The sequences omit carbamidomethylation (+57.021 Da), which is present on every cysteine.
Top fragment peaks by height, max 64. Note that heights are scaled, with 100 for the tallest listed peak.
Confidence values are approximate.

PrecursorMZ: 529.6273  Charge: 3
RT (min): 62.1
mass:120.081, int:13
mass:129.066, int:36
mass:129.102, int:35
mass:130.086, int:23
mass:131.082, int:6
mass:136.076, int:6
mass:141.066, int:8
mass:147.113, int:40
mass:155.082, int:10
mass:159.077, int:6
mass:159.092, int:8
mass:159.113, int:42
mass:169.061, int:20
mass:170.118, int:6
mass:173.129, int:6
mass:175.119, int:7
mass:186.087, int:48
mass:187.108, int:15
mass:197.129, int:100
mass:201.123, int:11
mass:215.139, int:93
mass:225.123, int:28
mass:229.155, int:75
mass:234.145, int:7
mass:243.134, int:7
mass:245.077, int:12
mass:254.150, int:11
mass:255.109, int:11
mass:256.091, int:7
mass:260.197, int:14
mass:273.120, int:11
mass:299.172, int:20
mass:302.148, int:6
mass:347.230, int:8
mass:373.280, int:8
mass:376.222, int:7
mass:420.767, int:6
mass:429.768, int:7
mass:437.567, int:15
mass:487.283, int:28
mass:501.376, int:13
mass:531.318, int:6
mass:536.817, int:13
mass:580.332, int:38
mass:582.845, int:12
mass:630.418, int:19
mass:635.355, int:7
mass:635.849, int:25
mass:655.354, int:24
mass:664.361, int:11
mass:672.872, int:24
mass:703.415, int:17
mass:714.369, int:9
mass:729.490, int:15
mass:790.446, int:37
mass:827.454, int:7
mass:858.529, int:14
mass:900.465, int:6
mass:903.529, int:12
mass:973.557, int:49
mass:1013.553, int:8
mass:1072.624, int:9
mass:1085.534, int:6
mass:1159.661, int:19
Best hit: EIGQSVDEVEKLIK
ID confidence: 99%
Calculated monoisotopic mass: 1585.8563 Da
Backbone bonds with an ion: 11 of 13
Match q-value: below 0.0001
Measured neutral mass: 1585.860 Da
Peak labels:
- 215.139: a2
- 973.557: y8
- 186.087: internal GQ
- 159.113: internal SV-CO
- 147.113: y1
- 580.332: y10++
- 129.102: y1-H2O
- 225.123: b2-H2O
- 487.283: y8++
- 635.849: y11-NH3++
- 672.872: y12++
- 130.086: y1-NH3
- 299.172: internal IGQ
- 1159.661: y10
- 630.418: y5
- 187.108: internal SV
- 729.490: y6
- 260.197: y2
- 858.529: y7
- 501.376: y4
- 536.817: y9++
- 245.077: internal DE
- 273.120: internal GQS
- 664.361: y12-NH3++
- 255.109: internal GQS-H2O
- 1072.624: y9
- 373.280: y3
- 243.134: b2
- 635.355: y11-H2O++
- 429.768: y7++
- 420.767: y7-H2O++

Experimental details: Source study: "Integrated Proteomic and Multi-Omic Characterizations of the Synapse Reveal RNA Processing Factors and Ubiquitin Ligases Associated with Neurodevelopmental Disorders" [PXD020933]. Species in the dataset: Homo sapiens and Mus musculus. Conditions of this sample: strain: hiPSC-derived induced neurons; material: induced neurons; time: 3 weeks; extract: postsynaptic density fraction. Protein cleavage by trypsin. The instrument was Q Exactive, and the fragmentation method was HCD.